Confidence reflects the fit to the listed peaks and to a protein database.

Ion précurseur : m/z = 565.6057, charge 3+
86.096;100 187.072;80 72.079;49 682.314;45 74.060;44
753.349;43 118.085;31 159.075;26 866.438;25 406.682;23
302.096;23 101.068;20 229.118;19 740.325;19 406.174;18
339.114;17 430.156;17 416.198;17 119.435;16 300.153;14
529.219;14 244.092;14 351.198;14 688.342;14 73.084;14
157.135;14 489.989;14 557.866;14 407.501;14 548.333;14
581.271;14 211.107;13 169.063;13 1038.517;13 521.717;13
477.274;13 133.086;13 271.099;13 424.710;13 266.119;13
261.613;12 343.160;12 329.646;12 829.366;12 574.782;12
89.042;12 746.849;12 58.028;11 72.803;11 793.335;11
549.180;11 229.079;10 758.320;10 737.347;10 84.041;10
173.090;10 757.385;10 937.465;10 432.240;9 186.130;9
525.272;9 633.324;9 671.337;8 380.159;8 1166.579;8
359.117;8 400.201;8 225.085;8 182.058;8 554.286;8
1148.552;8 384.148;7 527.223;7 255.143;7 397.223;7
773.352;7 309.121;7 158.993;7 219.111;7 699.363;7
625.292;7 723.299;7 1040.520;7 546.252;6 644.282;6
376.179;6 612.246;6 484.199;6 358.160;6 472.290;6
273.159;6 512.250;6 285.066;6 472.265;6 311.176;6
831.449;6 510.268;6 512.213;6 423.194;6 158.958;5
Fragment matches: 581.271 is y4, 682.314 is y5 +T, 753.349 is y6 +A, 866.438 is y7 +L, 937.465 is y8 +A, 1038.517 is y9 +T, 1166.579 is y10 +Q, 633.324 is y11²⁺ +V, 187.072 is b2 +DA, 302.096 is b3 +D, 359.117 is b4 +G, 430.156 is b5 +A, 529.219 is b6 +V, 758.320 is b8 +QT, 829.366 is b9 +A, 424.710 is y7-H2O²⁺, 1148.552 is y10-H2O, 574.782 is y10-H2O²⁺, 688.342 is y13-H2O²⁺, 169.063 is b2-H2O, 740.325 is b8-H2O, 159.075 is a2, 173.090 is TA internal, 244.092 is ADG internal, 343.160 is DGAV internal, 72.079 is immonium V, 74.060 is immonium T, 86.096 is immonium L/I
Match: DADGAVQTALATNYER 0.99
PTMs: none | Formula: C70H111N21O28 | Calculated monoisotopic mass: 1693.7907 Da | Cleavages seen: 11 of 15 | Protein: ABC-type dipeptide/oligopeptide/nickel transport system, substrate binding protein (dppA, I3R7C1) | Location: 100-115

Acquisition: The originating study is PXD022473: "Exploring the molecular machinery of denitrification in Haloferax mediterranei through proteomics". The sample material stems from Haloferax mediterranei ATCC 33500. Experimental condition: strain: R-4 (ATCC 33500); material: membrane fraction (detergent micelles); genotype: wild type; treatment: anaerobic with 50 mM nitrate (denitrifying); time: 6 days anaerobic incubation; medium: 20% salt water with 0.5% yeast extract; extract: Triton X-100 solubilised membrane proteins; method: reversed-phase peptide LC, positive ESI QTOF, Auto MS/MS. Digestion of the proteins employed trypsin. Spectra were acquired by CID fragmentation.